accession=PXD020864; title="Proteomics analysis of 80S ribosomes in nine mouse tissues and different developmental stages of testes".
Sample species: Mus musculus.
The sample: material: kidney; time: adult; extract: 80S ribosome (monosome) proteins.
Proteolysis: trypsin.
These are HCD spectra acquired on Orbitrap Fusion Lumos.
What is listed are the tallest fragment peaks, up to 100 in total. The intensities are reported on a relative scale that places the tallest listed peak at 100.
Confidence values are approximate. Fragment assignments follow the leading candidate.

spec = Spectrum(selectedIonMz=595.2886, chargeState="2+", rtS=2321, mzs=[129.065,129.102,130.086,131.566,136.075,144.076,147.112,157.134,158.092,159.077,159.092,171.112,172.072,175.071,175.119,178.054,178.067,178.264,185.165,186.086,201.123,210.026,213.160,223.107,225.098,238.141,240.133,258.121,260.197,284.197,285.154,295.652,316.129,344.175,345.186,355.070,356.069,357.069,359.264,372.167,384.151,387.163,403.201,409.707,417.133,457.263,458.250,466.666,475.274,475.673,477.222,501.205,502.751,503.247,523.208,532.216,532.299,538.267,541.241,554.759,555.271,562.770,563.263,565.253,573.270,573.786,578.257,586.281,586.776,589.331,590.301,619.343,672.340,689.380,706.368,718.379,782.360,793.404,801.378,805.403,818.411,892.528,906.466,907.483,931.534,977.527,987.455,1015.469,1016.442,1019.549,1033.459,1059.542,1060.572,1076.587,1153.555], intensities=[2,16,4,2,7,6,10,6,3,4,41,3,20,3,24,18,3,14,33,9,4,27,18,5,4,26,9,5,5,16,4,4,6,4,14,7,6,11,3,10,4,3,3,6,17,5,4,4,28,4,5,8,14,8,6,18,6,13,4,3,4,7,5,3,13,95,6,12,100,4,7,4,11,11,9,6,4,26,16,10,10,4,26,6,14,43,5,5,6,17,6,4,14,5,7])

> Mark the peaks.
175.12 y1 +R
475.27 y4 +SGR
590.30 y5 +D
295.65 y5++
689.38 y6 +V
345.19 y6++
818.41 y7 +E
409.71 y7++
502.75 y8++ +W
538.27 y9++ +A
186.09 b2 +(+43.01)-AA
372.17 b3 +W
501.21 b4 +E
1015.47 b9
457.26 y4-H2O
458.25 y4-NH3
573.27 y5-NH3
672.34 y6-NH3
801.38 y7-NH3
987.46 y8-NH3
158.09 a2
344.18 a3
586.28 p-H2O++
586.78 p-NH3++
387.16 int. AWE
159.09 imm(W)

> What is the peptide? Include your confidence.
(+43.01)-AAWEVDSGRR
Match confidence: 85%
Lower-ranked matches: nothing close

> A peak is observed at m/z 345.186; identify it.
Ion: y6++. m/z: 345.186. Corresponds to the last 6 residues (VDSGRR), charge 2+.

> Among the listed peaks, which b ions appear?
b2, b3, b4 and b9.

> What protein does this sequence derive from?
Medium-chain specific acyl-CoA dehydrogenase, mitochondrial (Acadm, P45952), residues 340 to 349.

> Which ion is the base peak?
The ion p-NH3++ accounts for m/z 586.776: the whole peptide after loss of ammonia.